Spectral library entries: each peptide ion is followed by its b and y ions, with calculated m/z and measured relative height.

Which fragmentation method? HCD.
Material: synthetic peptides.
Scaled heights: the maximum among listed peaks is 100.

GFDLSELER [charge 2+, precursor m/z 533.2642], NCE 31
    {175.12, 13} y1
    {205.10, 40} b2
    {304.16, 6} y2
    {317.16, 1} y5++
    {320.12, 56} b3
    {373.71, 1} y6++
    {417.25, 15} y3
    {433.21, 2} b4
    {504.75, 1} y8++
    {520.24, 1} b5
    {546.29, 21} y4
    {633.32, 100} y5
    {649.28, 1} b6
    {746.40, 44} y6
    {861.43, 92} y7

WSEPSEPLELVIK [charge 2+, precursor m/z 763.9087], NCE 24
    {147.11, 12} y1
    {260.20, 19} y2
    {274.12, 17} b2
    {359.27, 11} y3
    {403.16, 18} b3
    {406.27, 2} y7++
    {470.79, 1} y8++
    {472.35, 7} y4
    {500.21, 2} b4
    {562.83, 43} y10++
    {587.25, 1} b5
    {601.39, 4} y5
    {627.35, 11} y11++
    {714.48, 2} y6
    {716.29, 6} b6
    {811.53, 43} y7
    {940.57, 7} y8
    {1027.60, 6} y9
    {1055.47, 3} b9
    {1124.66, 100} y10
    {1168.55, 2} b10
    {1253.70, 12} y11
    {1267.62, 5} b11
    {1340.73, 11} y12

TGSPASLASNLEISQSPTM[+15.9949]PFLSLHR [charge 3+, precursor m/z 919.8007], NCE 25
    {175.12, 23} y1
    {246.11, 19} b3
    {312.18, 11} y2
    {425.26, 7} y3
    {435.25, 11} y7++
    {501.23, 8} b6
    {512.29, 18} y4
    {607.82, 31} y10++
    {651.34, 22} y11++
    {758.88, 11} y13++
    {772.38, 11} b9
    {869.50, 43} y7
    {993.51, 19} y17++
    {1016.53, 21} y8
    {1128.55, 26} b12
    {1129.09, 20} y20++
    {1214.64, 100} y10
    {1301.67, 23} y11

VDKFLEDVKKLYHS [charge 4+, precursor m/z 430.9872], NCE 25
    {106.05, 2} y1
    {215.10, 2} b2
    {243.11, 3} y2
    {260.13, 1} y4++
    {292.18, 3} y7+++
    {302.18, 1} b5++
    {324.18, 2} y5++
    {330.52, 1} y8+++
    {343.20, 1} b3
    {366.70, 1} b6++
    {373.53, 1} y9+++
    {388.23, 3} y6++
    {401.56, 1} b10+++
    {406.17, 2} y3
    {411.23, 1} y10+++
    {424.21, 2} b7++
    {437.76, 24} y7++
    {460.25, 1} y11+++
    {490.27, 2} b4
    {495.27, 9} y8++
    {502.95, 15} y12+++
    {519.26, 3} y4
    {539.30, 2} b13+++
    {541.29, 100} y13+++
    {559.80, 10} y9++
    {603.35, 1} b5
    {616.34, 8} y10++
    {647.35, 5} y5
    {689.87, 22} y11++
    {732.39, 1} b6
    {775.45, 2} y6
    {847.42, 2} b7
    {874.51, 1} y7
    {989.54, 1} y8

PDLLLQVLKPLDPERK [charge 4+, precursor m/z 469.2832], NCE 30
    {147.11, 4} y1
    {213.09, 10} b2
    {265.16, 100} y4++
    {303.21, 2} y2
    {326.17, 32} b3
    {427.74, 11} y7++
    {432.26, 7} y3
    {439.26, 26} b4
    {479.29, 3} y12+++
    {491.79, 9} y8++
    {529.31, 23} y4
    {548.33, 9} y9++
    {552.34, 14} b5
    {597.86, 15} y10++
    {661.89, 12} y11++
    {673.41, 7} b12++
    {680.40, 8} b6
    {718.44, 7} y12++
    {774.98, 3} y13++
    {779.47, 6} b7
    {854.47, 17} y7
    {892.55, 5} b8
    {1020.65, 3} b9

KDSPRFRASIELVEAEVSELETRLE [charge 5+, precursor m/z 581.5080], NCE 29
    {148.06, 28} y1
    {244.13, 2} b2
    {261.14, 9} y2
    {380.71, 13} y6++
    {417.25, 12} y3
    {467.59, 9} b12+++
    {488.75, 6} y8++
    {500.62, 14} b13+++
    {518.29, 60} y4
    {538.29, 3} y9++
    {543.63, 54} b14+++
    {567.31, 56} b15+++
    {610.32, 88} b16+++
    {643.35, 15} b17+++
    {644.34, 8} b11++
    {647.34, 100} y5
    {672.36, 9} b18+++
    {700.89, 26} b12++
    {715.37, 6} b19+++
    {750.42, 36} b13++
    {760.42, 60} y6
    {814.94, 61} b14++
    {850.46, 67} b15++
    {881.80, 3} b23+++
    {889.46, 20} y7
    {914.98, 97} b16++
    {964.52, 10} b17++
    {976.49, 28} y8
    {1008.03, 3} b18++
    {1072.55, 6} b19++

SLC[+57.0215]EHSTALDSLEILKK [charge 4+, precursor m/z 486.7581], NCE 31
    {147.11, 30} y1
    {201.12, 54} b2
    {251.19, 3} y4++
    {275.21, 36} y2
    {314.13, 2} b5++
    {315.71, 7} y5++
    {361.15, 2} b3
    {372.25, 13} y6++
    {388.29, 39} y3
    {415.77, 32} y7++
    {473.28, 25} y8++
    {485.61, 6} y13+++
    {490.20, 2} b4
    {501.38, 58} y4
    {529.83, 13} y9++
    {557.75, 20} b10++
    {565.34, 8} y10++
    {581.97, 76} y15+++
    {601.26, 4} b11++
    {619.66, 12} y16+++
    {630.42, 100} y5
    {659.38, 7} y12++
    {727.91, 19} y13++
    {743.50, 27} y6
    {815.34, 3} b7
    {830.53, 35} y7
    {886.37, 17} b8
    {945.56, 48} y8
    {999.46, 3} b9
    {1058.65, 5} y9
    {1114.48, 10} b10
    {1201.52, 6} b11

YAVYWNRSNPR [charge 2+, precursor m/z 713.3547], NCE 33
    {175.12, 27} y1
    {235.11, 100} b2
    {272.17, 32} y2
    {334.18, 47} b3
    {386.21, 6} y3
    {465.24, 7} y7++
    {473.25, 18} y4
    {497.24, 8} b4
    {546.77, 12} y8++
    {596.30, 12} y9++
    {631.82, 13} y10++
    {683.32, 7} b5
    {743.39, 4} y6
    {929.47, 4} y7
    {953.46, 8} b7
    {1040.49, 6} b8
    {1092.53, 5} y8
    {1154.54, 25} b9
    {1251.59, 7} b10

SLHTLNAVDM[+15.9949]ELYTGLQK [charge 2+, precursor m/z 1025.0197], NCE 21
    {275.17, 45} y2
    {338.18, 91} b3
    {439.23, 81} b4
    {445.28, 59} y4
    {546.32, 77} y5
    {552.31, 100} b5
    {666.36, 74} b6
    {709.39, 60} y6
    {737.39, 91} b7
    {836.46, 92} b8
    {887.94, 29} b16++
    {924.96, 39} y16++
    {951.49, 63} b9
    {951.51, 63} y8
    {1098.55, 30} y9
    {1213.58, 84} y10
    {1312.65, 37} y11
    {1340.65, 34} b12
    {1383.68, 47} y12
    {1497.73, 63} y13

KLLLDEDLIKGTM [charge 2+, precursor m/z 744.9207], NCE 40
    {150.06, 30} y1
    {242.19, 44} b2
    {251.11, 19} y2
    {308.13, 2} y3
    {355.27, 36} b3
    {436.22, 100} y4
    {468.35, 20} b4
    {527.31, 1} b9++
    {549.31, 13} y5
    {583.38, 12} b5
    {619.87, 1} b11++
    {662.39, 3} y6
    {712.42, 7} b6
    {777.42, 1} y7
    {827.45, 31} b7
    {906.46, 1} y8
    {940.53, 18} b8
    {1021.49, 2} y9
    {1053.62, 5} b9
    {1134.57, 2} y10
    {1247.66, 1} y11

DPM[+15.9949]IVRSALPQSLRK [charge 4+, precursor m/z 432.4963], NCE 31
    {147.11, 43} y1
    {208.65, 2} y3++
    {213.09, 21} b2
    {243.49, 1} y6+++
    {252.17, 10} y4++
    {303.21, 6} y2
    {360.12, 6} b3
    {364.72, 75} y6++
    {385.90, 10} y10+++
    {416.30, 19} y3
    {418.93, 24} y11+++
    {421.27, 6} y7++
    {443.73, 8} b8++
    {456.62, 36} y12+++
    {473.21, 3} b4
    {500.30, 9} y9++
    {503.33, 100} y4
    {505.63, 10} y13+++
    {537.98, 12} y14+++
    {578.35, 2} y10++
    {627.89, 7} y11++
    {631.39, 24} y5
    {684.43, 6} y12++
    {728.44, 35} y6
    {757.95, 2} y13++
    {886.45, 6} b8
    {999.53, 4} b9